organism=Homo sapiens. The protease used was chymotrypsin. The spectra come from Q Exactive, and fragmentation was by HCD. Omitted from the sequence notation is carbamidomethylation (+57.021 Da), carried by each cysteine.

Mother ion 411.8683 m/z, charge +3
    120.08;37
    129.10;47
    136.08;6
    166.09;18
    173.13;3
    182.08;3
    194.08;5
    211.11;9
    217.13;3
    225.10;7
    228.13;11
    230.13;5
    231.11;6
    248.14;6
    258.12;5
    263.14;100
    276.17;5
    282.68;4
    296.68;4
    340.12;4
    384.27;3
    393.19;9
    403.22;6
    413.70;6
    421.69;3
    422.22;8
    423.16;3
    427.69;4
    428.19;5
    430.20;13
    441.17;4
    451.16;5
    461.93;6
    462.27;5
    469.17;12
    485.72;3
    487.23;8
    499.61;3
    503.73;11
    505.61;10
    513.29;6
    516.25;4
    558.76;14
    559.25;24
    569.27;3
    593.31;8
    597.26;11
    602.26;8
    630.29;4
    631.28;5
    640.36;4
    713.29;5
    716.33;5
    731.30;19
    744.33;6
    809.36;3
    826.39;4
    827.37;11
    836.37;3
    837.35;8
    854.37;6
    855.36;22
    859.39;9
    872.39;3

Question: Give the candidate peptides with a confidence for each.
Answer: VQFKEDSHPF
Posterior probability: 99%

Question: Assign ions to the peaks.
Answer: y2 at 263.14 | immonium F at 120.08 | y9-NH3^2 at 559.25 | y6 at 731.30 | y1 at 166.09 | y9-H2O^2 at 558.76 | y7^2 at 430.20 | int. EDSH at 469.17 | b2 at 228.13 | y8^2 at 503.73 | b2-NH3 at 211.11 | y7 at 859.39 | y4 at 487.23 | y5 at 602.26 | int. SH at 225.10 | int. FK at 276.17 | y6-H2O at 713.29 | int. DSH at 340.12 | y7-NH3^2 at 421.69

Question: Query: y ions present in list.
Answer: y1, y2, y4, y5, y6, y7 and y8.

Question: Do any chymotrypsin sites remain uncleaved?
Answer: 1, after F3.

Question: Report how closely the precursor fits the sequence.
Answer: The m/z should be 411.8681 in theory, so the error is +0.4 ppm.